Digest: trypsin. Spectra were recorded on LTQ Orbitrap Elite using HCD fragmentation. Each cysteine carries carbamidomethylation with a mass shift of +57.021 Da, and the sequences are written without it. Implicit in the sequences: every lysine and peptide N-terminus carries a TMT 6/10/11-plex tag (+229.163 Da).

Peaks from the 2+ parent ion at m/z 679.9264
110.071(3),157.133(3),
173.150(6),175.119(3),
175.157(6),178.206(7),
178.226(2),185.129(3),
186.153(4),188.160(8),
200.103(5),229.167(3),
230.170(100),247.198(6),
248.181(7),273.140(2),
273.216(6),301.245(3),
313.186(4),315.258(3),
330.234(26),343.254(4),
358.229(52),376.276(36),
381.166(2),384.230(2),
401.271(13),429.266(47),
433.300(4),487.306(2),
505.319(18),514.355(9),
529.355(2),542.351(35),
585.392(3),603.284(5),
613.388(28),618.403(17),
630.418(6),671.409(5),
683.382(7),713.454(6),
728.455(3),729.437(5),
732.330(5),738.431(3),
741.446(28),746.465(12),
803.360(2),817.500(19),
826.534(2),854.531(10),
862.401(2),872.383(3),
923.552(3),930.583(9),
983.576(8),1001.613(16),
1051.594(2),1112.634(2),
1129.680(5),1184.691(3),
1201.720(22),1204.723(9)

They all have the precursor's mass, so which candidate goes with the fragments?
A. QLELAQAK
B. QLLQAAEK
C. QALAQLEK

Option: C; peptide: QALAQLEK. b and y ions matched to peaks: 4 for A, 6 for B and 14 for C.

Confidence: 99%
Fragment ions: internal AL-CO at 157.133, internal AL at 185.129, internal AQ at 200.103, intact tag at 230.170, internal LAQ at 313.186, a1 at 330.234, b1 at 358.229, y1 at 376.276, a2 at 401.271, b2 at 429.266, y2-H2O at 487.306, y2 at 505.319, a3 at 514.355, b3 at 542.351, a4 at 585.392, b4 at 613.388, y3 at 618.403, precursor-NH3++ at 671.409, a5 at 713.454, y4-H2O at 728.455, y4-NH3 at 729.437, b5 at 741.446, y4 at 746.465, y5 at 817.500, a6 at 826.534, b6 at 854.531, y6 at 930.583, b7 at 983.576, y7 at 1001.613